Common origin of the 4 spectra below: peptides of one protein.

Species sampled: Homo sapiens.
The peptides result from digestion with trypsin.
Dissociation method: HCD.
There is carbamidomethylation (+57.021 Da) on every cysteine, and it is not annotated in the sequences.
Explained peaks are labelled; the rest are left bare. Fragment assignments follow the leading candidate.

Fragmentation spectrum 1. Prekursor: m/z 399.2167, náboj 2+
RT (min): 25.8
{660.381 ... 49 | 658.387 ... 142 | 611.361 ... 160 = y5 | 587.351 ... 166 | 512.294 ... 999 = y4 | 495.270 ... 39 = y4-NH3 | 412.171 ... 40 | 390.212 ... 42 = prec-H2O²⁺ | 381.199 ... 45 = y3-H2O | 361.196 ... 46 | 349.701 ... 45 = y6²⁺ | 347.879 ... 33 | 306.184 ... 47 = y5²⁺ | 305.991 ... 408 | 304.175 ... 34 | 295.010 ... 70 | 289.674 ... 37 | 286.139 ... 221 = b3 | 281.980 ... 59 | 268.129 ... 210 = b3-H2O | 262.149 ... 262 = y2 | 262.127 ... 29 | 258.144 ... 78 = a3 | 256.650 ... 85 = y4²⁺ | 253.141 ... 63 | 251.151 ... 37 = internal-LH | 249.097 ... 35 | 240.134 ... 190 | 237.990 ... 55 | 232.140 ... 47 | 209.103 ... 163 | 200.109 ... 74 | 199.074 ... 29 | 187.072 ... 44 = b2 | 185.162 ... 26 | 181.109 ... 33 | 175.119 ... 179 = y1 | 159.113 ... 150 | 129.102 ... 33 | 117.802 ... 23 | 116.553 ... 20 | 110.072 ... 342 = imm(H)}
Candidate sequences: {"(ac)-GSVLHSR": "98%"}

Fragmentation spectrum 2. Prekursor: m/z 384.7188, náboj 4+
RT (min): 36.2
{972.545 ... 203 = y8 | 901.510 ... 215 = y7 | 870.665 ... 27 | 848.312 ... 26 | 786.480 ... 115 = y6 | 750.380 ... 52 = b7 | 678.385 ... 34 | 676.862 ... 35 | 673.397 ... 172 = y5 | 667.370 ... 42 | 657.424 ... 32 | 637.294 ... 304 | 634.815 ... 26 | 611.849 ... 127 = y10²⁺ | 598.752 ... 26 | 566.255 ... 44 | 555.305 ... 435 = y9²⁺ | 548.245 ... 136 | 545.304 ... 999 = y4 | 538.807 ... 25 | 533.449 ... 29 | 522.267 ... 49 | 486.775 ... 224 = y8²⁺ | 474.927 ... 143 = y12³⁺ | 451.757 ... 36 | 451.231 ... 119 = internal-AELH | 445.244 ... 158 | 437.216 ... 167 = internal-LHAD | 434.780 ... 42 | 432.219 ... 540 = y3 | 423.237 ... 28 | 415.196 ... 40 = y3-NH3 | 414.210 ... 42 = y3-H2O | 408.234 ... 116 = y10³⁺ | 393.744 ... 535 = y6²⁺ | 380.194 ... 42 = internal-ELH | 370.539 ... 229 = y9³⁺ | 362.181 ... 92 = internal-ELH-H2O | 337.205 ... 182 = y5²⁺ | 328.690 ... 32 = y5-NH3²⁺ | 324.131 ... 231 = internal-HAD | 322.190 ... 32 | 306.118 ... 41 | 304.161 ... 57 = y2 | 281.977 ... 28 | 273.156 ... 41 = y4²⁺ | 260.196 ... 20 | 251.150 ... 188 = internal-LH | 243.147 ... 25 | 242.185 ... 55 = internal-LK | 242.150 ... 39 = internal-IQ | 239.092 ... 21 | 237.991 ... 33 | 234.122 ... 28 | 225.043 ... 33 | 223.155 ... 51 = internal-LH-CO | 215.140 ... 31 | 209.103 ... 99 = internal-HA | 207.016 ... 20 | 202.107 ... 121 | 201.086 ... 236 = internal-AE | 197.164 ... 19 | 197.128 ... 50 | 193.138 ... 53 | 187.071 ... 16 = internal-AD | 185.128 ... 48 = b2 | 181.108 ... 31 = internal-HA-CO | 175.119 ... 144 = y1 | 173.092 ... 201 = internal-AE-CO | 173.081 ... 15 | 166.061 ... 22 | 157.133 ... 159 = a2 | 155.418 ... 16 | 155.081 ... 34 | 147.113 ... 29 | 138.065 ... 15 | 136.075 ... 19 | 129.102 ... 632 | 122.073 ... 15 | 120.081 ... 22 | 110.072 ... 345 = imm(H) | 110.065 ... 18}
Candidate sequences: {"LAELHADLKIQER": "99%"}

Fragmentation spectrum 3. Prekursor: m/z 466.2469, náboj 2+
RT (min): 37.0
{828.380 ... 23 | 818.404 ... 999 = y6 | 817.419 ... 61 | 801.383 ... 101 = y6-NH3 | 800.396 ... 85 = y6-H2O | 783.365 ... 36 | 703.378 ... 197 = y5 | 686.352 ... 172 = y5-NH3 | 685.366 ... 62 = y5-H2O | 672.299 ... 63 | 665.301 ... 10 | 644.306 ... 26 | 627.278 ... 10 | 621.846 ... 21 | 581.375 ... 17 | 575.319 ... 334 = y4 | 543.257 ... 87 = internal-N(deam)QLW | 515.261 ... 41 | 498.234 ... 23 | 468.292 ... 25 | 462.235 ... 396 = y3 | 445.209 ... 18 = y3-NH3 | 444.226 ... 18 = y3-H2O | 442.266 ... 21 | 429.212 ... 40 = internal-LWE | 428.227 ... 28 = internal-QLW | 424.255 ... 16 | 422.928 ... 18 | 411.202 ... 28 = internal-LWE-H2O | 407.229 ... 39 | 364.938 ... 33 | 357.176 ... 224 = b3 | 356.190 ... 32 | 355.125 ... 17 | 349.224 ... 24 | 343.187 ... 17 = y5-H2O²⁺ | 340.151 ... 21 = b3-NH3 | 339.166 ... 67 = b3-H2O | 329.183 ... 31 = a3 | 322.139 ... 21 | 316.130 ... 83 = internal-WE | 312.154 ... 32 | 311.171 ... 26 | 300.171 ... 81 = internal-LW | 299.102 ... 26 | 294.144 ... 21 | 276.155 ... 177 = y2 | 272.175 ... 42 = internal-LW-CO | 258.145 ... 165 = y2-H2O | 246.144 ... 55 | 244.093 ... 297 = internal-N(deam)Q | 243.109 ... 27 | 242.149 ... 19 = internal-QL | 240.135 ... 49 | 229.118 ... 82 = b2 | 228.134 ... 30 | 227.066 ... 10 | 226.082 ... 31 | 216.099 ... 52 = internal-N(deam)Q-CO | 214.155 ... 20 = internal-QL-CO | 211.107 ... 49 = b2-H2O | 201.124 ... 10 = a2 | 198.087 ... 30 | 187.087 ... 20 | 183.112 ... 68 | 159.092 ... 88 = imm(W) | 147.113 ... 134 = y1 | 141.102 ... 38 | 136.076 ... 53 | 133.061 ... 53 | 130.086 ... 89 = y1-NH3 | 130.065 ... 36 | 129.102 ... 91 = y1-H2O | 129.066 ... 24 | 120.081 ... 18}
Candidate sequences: {"LN(deam)QLWEK": "99%"}

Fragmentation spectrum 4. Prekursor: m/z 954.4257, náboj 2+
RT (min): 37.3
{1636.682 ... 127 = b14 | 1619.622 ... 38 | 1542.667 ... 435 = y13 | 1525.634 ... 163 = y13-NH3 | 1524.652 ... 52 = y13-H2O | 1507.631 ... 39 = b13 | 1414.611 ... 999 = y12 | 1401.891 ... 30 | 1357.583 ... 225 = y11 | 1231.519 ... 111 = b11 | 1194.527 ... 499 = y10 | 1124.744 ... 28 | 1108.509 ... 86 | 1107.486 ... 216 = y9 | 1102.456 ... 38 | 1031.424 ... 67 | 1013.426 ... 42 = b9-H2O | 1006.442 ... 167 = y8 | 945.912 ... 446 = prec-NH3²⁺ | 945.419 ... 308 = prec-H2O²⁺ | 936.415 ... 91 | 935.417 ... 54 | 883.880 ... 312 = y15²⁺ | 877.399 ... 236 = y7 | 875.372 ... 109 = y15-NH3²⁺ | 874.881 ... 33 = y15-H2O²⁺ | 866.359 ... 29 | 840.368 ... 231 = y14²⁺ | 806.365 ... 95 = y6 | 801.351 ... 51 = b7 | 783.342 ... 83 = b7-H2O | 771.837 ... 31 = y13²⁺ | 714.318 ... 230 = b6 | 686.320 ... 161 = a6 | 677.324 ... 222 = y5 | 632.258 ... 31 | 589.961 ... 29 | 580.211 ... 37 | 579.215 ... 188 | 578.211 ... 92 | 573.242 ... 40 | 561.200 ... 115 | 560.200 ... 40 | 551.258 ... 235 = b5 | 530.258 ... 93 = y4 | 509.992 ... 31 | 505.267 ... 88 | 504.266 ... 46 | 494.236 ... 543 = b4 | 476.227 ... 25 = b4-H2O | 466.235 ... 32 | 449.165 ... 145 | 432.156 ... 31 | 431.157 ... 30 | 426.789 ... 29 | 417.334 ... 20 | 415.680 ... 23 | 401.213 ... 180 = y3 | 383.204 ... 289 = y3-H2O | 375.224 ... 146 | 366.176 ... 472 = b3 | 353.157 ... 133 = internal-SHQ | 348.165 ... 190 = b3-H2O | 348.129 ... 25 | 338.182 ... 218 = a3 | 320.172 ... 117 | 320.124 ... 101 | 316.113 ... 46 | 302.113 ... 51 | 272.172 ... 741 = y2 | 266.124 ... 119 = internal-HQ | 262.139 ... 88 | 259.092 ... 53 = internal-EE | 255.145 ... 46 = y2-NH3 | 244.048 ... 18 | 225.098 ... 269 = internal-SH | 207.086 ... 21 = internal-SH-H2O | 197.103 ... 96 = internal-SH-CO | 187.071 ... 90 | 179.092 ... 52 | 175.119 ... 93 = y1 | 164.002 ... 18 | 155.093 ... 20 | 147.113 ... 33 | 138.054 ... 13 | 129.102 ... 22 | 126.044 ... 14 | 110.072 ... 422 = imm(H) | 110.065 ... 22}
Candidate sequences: {"(ac)-VSHQGYSTEAEFEEPR": "99%"}

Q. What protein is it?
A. Alpha-2-macroglobulin receptor-associated protein (LRPAP1, P30533).

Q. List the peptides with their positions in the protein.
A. LNQLWEK (59-65), LAELHADLKIQER (76-88), GSVLHSR (214-220), VSHQGYSTEAEFEEPR (241-256).

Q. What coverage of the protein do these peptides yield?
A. The peptides include 43 of the 357 residues of the protein (12%).